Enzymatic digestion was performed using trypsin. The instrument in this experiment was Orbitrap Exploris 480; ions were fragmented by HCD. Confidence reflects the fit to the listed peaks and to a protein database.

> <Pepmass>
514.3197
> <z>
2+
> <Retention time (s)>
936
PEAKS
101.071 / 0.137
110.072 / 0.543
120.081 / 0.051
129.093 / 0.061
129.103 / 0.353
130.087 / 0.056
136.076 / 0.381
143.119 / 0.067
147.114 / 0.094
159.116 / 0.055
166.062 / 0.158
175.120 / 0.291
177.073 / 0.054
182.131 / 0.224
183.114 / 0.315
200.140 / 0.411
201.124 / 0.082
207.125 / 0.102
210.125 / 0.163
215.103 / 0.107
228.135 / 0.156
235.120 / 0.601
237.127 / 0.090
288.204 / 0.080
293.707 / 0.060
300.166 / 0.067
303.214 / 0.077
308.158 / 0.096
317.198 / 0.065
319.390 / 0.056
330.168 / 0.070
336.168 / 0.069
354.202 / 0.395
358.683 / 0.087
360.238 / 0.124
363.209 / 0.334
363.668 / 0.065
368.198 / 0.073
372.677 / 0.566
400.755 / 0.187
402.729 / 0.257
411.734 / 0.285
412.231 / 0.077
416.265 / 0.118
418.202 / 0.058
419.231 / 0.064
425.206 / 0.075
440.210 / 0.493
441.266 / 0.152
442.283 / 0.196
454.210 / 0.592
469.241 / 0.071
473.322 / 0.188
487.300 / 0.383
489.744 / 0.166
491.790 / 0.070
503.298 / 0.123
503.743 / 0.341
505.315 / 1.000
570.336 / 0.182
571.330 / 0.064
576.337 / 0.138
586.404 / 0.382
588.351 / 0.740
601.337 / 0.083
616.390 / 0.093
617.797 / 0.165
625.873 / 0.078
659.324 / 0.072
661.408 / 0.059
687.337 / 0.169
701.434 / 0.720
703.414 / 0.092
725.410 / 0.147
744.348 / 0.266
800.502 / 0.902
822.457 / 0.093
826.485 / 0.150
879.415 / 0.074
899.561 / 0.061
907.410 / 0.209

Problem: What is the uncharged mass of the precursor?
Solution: Result 1026.625 Da; calc: (m/z − 1.00728) × 2.

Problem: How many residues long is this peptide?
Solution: Its length is 9 residues.

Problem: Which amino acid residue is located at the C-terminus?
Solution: Lysine, written K.

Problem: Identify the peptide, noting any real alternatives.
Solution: QVVDLIRGK (high)

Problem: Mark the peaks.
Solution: 147.11 -> y1; 360.24 -> y3; 473.32 -> y4; 586.40 -> y5; 293.71 -> y5(2+); 701.43 -> y6; 800.50 -> y7; 400.76 -> y7(2+); 228.14 -> b2; 441.27 -> b8(2+); 129.10 -> y1-18; 130.09 -> y1-17; 210.13 -> b2-18; 425.21 -> b4-17; 101.07 -> a1; 200.14 -> a2; 505.32 -> p-18(2+)
Likely also present: TYREHGYVLDPHTAVAAR (4+), giving 175.12 -> y1; 416.27 -> y4; 487.30 -> y5; 588.35 -> y6; 725.41 -> y7; 744.35 -> b6; 822.46 -> y8; 907.41 -> b7